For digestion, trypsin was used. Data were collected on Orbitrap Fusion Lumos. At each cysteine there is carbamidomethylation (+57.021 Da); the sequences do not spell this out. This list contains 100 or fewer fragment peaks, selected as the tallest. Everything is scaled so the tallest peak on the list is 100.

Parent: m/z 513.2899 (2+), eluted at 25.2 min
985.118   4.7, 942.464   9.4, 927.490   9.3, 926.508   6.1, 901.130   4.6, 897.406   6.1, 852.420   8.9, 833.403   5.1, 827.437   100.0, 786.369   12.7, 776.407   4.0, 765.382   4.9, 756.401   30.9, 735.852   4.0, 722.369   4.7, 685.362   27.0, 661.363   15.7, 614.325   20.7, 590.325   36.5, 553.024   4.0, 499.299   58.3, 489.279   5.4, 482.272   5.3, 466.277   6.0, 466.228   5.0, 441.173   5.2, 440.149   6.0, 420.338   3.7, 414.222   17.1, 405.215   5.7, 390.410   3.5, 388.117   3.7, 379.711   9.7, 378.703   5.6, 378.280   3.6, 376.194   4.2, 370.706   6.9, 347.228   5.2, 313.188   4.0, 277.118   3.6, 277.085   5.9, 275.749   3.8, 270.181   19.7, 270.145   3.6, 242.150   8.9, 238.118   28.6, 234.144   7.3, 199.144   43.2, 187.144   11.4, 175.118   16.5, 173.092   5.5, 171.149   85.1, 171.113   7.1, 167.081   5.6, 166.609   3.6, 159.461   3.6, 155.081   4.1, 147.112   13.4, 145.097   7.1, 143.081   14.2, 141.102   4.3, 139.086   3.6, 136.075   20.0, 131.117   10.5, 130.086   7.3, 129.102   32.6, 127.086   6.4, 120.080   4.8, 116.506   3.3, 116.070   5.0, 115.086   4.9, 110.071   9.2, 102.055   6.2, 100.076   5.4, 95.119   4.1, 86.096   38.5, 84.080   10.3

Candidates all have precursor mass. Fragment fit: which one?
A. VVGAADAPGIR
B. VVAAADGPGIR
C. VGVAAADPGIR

The answer is VVAAADGPGIR, option B. Matching b and y ions: 5 for A, 11 for B and 2 for C.

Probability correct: 99%
What each peak is: 86.096 is Imm-L/I | 115.086 is internal-AA-CO | 127.086 is internal-GP-CO | 143.081 is internal-AA | 155.081 is internal-GP | 171.113 is internal-VA | 171.149 is a2 | 175.118 is y1 | 199.144 is b2 | 242.150 is internal-VAA | 270.181 is b3 | 313.188 is internal-VAAA | 378.703 is y8(2+) | 405.215 is y9-H2O(2+) | 414.222 is y9(2+) | 482.272 is y5-NH3 | 499.299 is y5 | 614.325 is y6 | 685.362 is y7 | 756.401 is y8 | 827.437 is y9 | 926.508 is y10